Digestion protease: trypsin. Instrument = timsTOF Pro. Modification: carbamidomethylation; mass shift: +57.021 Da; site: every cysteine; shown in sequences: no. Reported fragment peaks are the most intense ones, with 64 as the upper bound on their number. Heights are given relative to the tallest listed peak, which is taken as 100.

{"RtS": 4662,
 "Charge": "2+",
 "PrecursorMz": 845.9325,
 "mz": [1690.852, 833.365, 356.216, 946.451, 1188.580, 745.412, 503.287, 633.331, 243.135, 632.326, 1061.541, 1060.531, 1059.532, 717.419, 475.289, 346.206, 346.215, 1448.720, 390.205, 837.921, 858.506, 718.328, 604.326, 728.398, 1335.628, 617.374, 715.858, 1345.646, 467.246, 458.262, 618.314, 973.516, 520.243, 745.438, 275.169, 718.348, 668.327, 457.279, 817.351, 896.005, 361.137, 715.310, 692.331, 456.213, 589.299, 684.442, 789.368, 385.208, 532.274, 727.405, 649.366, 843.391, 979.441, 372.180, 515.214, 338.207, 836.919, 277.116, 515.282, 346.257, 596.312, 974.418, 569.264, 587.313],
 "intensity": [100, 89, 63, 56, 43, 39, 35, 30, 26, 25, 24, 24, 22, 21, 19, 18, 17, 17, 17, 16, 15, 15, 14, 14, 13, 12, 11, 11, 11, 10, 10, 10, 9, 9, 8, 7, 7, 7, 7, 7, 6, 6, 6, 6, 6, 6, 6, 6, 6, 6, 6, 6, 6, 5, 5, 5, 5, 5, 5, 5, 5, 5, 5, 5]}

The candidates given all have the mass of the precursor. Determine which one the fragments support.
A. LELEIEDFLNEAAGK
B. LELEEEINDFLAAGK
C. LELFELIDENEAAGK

Option C. Matched b and y fragment ions: 9 for A, 8 for B and 19 for C.

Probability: 99%
Annotated peaks: 243.135 -> b2+; 275.169 -> y3+; 277.116 -> int. FE; 338.207 -> b3-H2O+; 346.206 -> y4+; 356.216 -> b3+; 390.205 -> int. ELF; 475.289 -> a4+; 503.287 -> b4+; 589.299 -> y6+; 632.326 -> b5+; 668.327 -> y12++; 715.858 -> y13-H2O++; 717.419 -> a6+; 718.328 -> y7+; 727.405 -> b6-H2O+; 745.412 -> b6+; 833.365 -> y8+; 836.919 -> prec-H2O++; 858.506 -> b7+; 946.451 -> y9+; 973.516 -> b8+; 1059.532 -> y10+; 1060.531 -> y10+ M+1; 1061.541 -> y10+ M+2; 1188.580 -> y11+; 1335.628 -> y12+; 1345.646 -> b11+; 1448.720 -> y13+; 1690.852 -> prec+